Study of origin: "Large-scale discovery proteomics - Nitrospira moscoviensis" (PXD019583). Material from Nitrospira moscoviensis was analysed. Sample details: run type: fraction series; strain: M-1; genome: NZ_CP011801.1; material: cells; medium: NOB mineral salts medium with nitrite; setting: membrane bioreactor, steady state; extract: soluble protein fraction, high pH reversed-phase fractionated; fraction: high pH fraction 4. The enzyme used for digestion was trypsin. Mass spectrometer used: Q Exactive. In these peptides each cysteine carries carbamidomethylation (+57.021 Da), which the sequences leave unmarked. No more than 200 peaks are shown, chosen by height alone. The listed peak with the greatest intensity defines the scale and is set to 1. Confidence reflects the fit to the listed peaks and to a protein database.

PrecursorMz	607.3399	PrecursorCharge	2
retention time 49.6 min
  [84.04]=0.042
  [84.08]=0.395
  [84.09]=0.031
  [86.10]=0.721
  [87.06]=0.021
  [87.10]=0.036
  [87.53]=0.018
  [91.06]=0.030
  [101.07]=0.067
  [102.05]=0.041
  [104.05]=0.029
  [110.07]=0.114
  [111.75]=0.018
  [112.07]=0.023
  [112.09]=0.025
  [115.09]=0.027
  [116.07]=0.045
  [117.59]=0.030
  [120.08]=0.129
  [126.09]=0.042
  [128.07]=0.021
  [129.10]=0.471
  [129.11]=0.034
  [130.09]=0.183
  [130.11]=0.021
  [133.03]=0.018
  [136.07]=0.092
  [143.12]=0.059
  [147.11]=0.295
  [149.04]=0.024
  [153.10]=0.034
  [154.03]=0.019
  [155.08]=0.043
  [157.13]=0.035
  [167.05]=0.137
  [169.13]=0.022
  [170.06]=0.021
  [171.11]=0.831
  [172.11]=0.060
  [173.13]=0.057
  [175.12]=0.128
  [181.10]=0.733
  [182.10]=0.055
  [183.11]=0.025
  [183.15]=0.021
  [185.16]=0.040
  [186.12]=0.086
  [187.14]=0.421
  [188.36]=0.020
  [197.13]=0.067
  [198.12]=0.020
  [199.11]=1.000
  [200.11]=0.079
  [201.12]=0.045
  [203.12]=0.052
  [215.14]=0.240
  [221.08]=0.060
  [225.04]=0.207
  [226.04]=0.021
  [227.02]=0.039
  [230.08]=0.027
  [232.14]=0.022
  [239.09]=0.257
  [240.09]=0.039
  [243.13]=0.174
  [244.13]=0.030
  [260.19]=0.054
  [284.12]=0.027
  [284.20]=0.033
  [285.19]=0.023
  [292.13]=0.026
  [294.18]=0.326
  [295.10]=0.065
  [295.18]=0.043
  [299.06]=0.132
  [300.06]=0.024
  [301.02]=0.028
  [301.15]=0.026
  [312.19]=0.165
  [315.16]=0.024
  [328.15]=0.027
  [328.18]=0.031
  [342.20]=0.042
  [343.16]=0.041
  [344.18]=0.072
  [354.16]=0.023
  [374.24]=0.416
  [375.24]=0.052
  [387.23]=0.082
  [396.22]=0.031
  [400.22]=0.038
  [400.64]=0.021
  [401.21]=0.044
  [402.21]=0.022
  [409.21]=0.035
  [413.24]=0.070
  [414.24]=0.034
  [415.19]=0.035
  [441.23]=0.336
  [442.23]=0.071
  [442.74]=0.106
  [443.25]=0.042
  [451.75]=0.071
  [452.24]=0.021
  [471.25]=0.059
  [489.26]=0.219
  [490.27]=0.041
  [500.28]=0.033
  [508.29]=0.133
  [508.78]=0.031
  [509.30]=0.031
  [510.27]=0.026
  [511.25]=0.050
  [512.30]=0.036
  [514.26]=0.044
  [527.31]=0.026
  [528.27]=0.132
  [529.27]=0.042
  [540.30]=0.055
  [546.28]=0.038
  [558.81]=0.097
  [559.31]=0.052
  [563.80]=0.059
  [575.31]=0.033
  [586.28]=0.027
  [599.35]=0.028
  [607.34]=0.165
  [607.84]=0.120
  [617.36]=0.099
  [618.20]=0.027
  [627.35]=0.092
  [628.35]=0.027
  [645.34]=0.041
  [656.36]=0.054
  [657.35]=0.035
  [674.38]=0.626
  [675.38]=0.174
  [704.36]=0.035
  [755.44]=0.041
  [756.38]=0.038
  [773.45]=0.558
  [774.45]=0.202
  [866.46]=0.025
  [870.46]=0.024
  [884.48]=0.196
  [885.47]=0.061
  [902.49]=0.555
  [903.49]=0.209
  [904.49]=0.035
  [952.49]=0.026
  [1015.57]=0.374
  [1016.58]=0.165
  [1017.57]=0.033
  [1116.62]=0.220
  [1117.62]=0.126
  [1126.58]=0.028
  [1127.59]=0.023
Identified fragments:
147.11	y1
260.19	y2
374.24	y4
489.26	y5
617.36	y6
674.38	y7
773.45	y8
387.23	y8^2
902.49	y9
451.75	y9^2
1015.57	y10
508.29	y10^2
1116.62	y11
558.81	y11^2
199.11	b2
312.19	b3
441.23	b4
540.30	b5
129.10	y1-H2O
130.09	y1-NH3
471.25	y5-H2O
599.35	y6-H2O
656.36	y7-H2O
657.35	y7-NH3
755.44	y8-H2O
884.48	y9-H2O
442.74	y9-H2O^2
181.10	b2-H2O
294.18	b3-H2O
171.11	a2
284.20	a3
413.24	a4
512.30	a5
607.34	parent^2
186.12	internal GK
187.14	internal TI-CO
197.13	internal TI-H2O
215.14	internal TI
230.08	internal DGG
243.13	internal IE
285.19	internal VGK
301.15	internal GKD
342.20	internal IEV
344.18	internal TIE
400.22	internal VGKD
443.25	internal TIEV
84.04	E-H2O immonium
84.08	K-NH3 immonium
86.10	L/I immonium
102.05	E immonium
87.10	L/I immonium+i
130.11	y1-H2O+i
172.11	a2+i
182.10	b2-H2O+i
200.11	b2+i
244.13	internal IE+i
295.18	b3-H2O+i
375.24	y4+i
414.24	a4+i
442.23	b4+i
490.27	y5+i
559.31	y11^2+i
675.38	y7+i
774.45	y8+i
903.49	y9+i
904.49	y9+2i
1016.58	y10+i
1117.62	y11+i
First choice: PTIEVGKDGGLK, very strong
Elemental formula: C53H92N14O18
Calculated mass: 1212.6714 Da
Precursor error: -5.1 ppm
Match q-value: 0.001
Residues whose order the peaks leave open: none